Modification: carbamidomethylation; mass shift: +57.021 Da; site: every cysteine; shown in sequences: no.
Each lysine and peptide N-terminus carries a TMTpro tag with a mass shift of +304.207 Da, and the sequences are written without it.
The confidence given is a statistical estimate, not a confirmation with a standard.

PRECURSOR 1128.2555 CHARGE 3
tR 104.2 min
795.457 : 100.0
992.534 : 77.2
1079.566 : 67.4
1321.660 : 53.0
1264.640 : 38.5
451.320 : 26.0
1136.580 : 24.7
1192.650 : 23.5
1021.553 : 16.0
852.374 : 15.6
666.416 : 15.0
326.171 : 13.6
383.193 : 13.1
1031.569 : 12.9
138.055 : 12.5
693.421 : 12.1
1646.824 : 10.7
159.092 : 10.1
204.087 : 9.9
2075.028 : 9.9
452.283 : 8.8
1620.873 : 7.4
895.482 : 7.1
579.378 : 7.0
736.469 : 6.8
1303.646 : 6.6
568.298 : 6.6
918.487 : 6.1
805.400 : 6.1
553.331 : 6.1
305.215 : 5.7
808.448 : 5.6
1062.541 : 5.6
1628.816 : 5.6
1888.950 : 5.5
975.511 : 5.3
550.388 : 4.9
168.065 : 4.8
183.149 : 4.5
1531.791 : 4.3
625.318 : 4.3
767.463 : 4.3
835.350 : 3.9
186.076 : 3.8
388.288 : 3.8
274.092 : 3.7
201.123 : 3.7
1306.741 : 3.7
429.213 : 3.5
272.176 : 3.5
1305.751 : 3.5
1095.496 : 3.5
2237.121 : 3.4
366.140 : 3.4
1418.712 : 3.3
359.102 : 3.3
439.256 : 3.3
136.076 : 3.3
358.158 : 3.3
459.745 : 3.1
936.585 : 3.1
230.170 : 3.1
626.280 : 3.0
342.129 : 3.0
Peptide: DEGAQLLCESLLEPGCQLESLWVK, fairly confident
Calculated mass: 3381.7446 Da; Precursor mass error: +0.0 ppm; Matched intensity: 12%; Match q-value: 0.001; Source protein: Ribonuclease inhibitor (Rnh1, P29315); Taxon: Rattus norvegicus; Precursor neutral mass: 3381.745 Da
Peak annotations: [(451.320, "y1"), (1031.569, "b7"), (159.092, "imm(W)"), (1620.873, "y11"), (736.469, "y3"), (918.487, "b6"), (805.400, "b5"), (305.215, "intact tag"), (550.388, "y2"), (936.585, "y5")]

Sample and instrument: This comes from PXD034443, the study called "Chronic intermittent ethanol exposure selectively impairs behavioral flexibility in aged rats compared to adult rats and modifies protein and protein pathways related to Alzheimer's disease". The sample analysed here came from Rattus norvegicus. The sample: material: hippocampus; time: aged (70 weeks old at start); tmt mix: ethanol gavage and water gavage rats; fraction: 1. Protease: trypsin. Acquisition was done on Q Exactive HF.